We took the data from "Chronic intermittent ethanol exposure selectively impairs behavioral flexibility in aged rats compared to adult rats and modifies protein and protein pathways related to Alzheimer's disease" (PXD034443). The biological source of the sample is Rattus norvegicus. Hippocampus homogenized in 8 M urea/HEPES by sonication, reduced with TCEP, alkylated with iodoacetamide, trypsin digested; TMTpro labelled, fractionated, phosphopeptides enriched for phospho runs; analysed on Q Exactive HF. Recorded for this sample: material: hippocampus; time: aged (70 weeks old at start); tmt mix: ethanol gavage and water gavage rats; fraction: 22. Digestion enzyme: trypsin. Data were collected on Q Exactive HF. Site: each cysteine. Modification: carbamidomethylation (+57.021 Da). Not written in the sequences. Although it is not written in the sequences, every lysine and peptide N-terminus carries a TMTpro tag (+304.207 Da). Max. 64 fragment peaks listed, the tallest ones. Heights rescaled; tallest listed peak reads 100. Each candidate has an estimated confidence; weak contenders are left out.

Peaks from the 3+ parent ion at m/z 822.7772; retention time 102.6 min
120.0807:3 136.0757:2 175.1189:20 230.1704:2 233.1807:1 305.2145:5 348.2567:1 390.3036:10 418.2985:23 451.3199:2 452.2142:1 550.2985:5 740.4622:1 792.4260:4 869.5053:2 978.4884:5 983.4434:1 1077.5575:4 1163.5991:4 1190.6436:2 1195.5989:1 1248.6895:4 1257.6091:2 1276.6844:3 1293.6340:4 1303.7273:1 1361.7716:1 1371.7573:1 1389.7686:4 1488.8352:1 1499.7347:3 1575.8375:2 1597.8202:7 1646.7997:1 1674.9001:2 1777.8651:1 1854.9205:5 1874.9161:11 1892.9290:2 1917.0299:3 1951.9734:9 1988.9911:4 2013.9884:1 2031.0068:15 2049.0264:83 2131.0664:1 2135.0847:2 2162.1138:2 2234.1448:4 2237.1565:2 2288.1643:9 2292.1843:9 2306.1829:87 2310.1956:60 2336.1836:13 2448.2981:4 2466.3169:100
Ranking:
1) IPPGAEASNILVGELEFLDR + a sodium ion in place of a proton (+21.982 Da) (site open) [high]
Observed mass: 2465.310 Da
What each peak is: immonium F (120.0807) | y(1)+ (175.1189) | intact tag (305.2145) | a(1)+ (390.3036) | b(1)+ (418.2985) | y(4)+ (550.2985) | b(5)+ (740.4622) | y(6)+ (792.4260) | y(8)+ (978.4884) | y(9)+ (1077.5575) | b(9)+ (1163.5991) | y(10)+ (1190.6436) | a(10)+ (1248.6895) | b(10)+ (1276.6844) | y(11)+ (1303.7273) | a(11)+ (1361.7716) | b(11)-H2O+ (1371.7573) | b(11)+ (1389.7686) | b(12)+ (1488.8352) | y(14)+ (1575.8375) | b(14)+ (1674.9001) | y(17)+ (1854.9205) | b(16)+ (1917.0299) | y(18)+ (1951.9734) | y(19)-H2O+ (2031.0068) | y(19)+ (2049.0264) | parent+ (2466.3169)